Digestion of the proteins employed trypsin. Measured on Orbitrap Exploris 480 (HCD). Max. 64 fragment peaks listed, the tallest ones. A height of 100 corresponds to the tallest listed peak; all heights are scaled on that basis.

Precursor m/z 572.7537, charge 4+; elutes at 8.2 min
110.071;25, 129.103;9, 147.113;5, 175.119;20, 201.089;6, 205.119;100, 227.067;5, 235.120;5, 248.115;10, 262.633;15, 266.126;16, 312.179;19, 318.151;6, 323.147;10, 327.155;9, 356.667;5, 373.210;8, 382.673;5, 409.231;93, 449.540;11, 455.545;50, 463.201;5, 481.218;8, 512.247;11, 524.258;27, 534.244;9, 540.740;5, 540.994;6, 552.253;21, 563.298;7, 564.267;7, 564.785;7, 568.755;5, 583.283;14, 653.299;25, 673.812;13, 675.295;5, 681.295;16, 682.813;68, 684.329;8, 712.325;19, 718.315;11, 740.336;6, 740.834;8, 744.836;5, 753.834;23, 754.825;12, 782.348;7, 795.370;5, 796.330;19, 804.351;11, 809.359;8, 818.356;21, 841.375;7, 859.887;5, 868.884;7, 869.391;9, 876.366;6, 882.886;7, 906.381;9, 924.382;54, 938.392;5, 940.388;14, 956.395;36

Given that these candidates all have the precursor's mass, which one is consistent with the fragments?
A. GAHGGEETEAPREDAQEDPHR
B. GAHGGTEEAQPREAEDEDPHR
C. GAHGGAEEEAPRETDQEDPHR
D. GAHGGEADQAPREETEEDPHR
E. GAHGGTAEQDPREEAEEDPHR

Choose E, GAHGGTAEQDPREEAEEDPHR. The counts of b and y ions that match are 13 for A, 15 for B, 13 for C, 15 for D and 26 for E.

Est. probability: 99%
Peak annotations: 175.12 [y1 +R], 312.18 [y2 +H], 409.23 [y3 +P], 205.12 [y3++], 524.26 [y4 +D], 262.63 [y4++], 653.30 [y5 +E], 327.16 [y5++], 782.35 [y6 +E], 682.81 [y11++], 455.55 [y11+++], 740.34 [y12++ +D], 804.35 [y13++ +Q], 868.88 [y14++ +E], 540.74 [y19++++], 266.13 [b3 +GAH], 323.15 [b4 +G], 481.22 [b6 +GT], 552.25 [b7 +A], 681.30 [b8 +E], 809.36 [b9 +Q], 924.38 [b10 +D], 718.32 [b14++], 753.83 [b15++ +A], 818.36 [b16++ +E], 882.89 [b17++ +E], 940.39 [b18++ +D], 318.15 [y5-H2O++], 382.67 [y6-H2O++], 673.81 [y11-H2O++], 248.12 [b3-H2O], 463.20 [b6-H2O], 534.24 [b7-H2O], 906.38 [b10-H2O], 744.84 [b15-H2O++], 201.09 [internal AE], 235.12 [internal PH], 512.25 [internal PREE], 583.28 [internal PREEA], 712.33 [internal PREEAE], 110.07 [imm(H)], 540.99 [y19++++ isotope], 740.83 [y12++ isotope], 869.39 [y14++ isotope]